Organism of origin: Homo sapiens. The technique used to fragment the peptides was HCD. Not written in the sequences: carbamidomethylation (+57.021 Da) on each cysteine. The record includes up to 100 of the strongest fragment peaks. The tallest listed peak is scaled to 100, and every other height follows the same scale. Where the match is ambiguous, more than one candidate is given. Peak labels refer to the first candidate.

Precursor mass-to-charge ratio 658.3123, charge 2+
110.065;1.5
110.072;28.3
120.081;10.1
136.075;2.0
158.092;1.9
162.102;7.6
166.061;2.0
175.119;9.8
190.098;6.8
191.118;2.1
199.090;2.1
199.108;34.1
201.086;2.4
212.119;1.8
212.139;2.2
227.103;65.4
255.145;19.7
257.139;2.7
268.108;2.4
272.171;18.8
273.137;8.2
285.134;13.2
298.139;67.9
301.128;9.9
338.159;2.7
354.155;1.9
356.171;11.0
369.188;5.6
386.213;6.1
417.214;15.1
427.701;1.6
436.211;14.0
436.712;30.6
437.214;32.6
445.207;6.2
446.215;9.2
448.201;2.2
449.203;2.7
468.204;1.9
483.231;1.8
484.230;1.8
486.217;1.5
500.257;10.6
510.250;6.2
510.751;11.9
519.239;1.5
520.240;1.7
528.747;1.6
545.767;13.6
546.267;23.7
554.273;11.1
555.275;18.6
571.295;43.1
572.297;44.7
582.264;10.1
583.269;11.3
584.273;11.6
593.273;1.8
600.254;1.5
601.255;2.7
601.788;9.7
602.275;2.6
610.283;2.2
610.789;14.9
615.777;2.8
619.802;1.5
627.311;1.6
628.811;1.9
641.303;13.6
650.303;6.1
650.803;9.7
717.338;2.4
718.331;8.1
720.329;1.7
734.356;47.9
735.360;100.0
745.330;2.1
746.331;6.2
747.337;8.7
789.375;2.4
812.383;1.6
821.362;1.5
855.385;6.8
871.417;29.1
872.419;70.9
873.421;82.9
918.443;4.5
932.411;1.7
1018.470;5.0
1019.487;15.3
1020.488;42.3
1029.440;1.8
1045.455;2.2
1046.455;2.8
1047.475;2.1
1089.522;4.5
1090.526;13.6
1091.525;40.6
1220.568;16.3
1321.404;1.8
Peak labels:
* 175.119 = y1 +R
* 272.171 = y2 +P
* 386.213 = y3 +N
* 500.257 = y4 +N
* 571.295 = y5 +A
* 734.356 = y6 +Y
* 871.417 = y7 +H
* 436.211 = y7^2+
* 1089.522 = y9 +AF
* 227.103 = b2 +PE
* 298.139 = b3 +A
* 445.207 = b4 +F
* 582.264 = b5 +H
* 745.330 = b6 +Y
* 158.092 = y1-NH3
* 255.145 = y2-NH3
* 369.188 = y3-NH3
* 483.231 = y4-NH3
* 427.701 = y7-NH3^2+
* 199.108 = a2
* 417.214 = a4
* 554.273 = a5
* 717.338 = a6
* 356.171 = internal AFH
* 448.201 = internal FHY
* 110.072 = H immonium
* 120.081 = F immonium
* 136.075 = Y immonium
Rank 1: PEAFHYANNPR
Conf.: very strong
PTMs: none | Calculated mass: 1314.6105 Da | Precursor mass error: -0.4 ppm | Bond coverage: 9 of 10 | Stretches of unproven order: P1-E2